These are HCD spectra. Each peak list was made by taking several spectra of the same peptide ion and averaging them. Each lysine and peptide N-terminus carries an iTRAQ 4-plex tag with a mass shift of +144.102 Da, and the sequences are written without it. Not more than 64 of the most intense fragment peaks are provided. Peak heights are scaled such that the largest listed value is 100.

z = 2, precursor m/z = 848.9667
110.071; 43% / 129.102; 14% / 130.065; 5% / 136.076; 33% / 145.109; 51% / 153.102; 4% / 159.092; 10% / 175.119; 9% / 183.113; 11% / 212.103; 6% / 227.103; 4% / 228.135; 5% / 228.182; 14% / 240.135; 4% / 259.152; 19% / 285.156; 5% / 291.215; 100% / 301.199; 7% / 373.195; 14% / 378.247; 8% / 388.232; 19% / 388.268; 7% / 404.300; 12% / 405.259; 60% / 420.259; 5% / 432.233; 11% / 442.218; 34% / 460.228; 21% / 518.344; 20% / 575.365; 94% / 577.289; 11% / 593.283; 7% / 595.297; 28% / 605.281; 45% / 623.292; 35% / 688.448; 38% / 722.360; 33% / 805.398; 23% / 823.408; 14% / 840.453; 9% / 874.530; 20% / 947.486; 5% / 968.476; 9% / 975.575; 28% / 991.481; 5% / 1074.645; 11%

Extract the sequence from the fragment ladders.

At charge 2+, a precursor m/z of 848.9667 gives a neutral mass of 1695.919 Da.

y series, read from the C-terminus, beginning at water plus a proton (19.018):
y1 291.215: +272.197 = K(+144.10)
y2 405.259: +114.044 = N
y3 518.344: +113.085 = L/I
y4 575.365: +57.021 = G
y5 688.448: +113.083 = L/I
y6 874.530: +186.082 = W
y7 975.575: +101.045 = T
y8 1074.645: +99.070 = V
Taking the last y ion from MH+ leaves 622.28 = an unassigned stretch

b fragments, read from the N-terminus, starting with one proton (1.007):
b1 259.152: +258.145 = N with the terminal +144.10
b2 373.195: +114.043 = N
b3 460.228: +87.033 = S
b4 623.292: +163.064 = Y
b5 722.360: +99.068 = V
b6 823.408: +101.048 = T

The spectrum is assigned to NNSYVTWIGLNK, calculated mass 1695.919 Da. The steps do not tell L from I, so the letters chosen there are not shown by the ladders.

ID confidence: 0.99
Annotated peaks: y(1) 291.215, y(2) 405.259, y(3) 518.344, y(4) 575.365, y(5) 688.448, y(6) 874.530, y(7) 975.575, y(8) 1074.645, b(1) 259.152, b(2) 373.195, b(3) 460.228, b(4) 623.292, b(5) 722.360, b(6) 823.408, y(2)-17 388.232, b(3)-18 442.218, b(4)-18 605.281, b(6)-18 805.398, b(7)-18 991.481, a(3) 432.233, a(4) 595.297, p-17^2+ 840.453, internal LN 228.135, internal GLN 285.156, immonium Y 136.076, immonium W 159.092, whole tag 145.109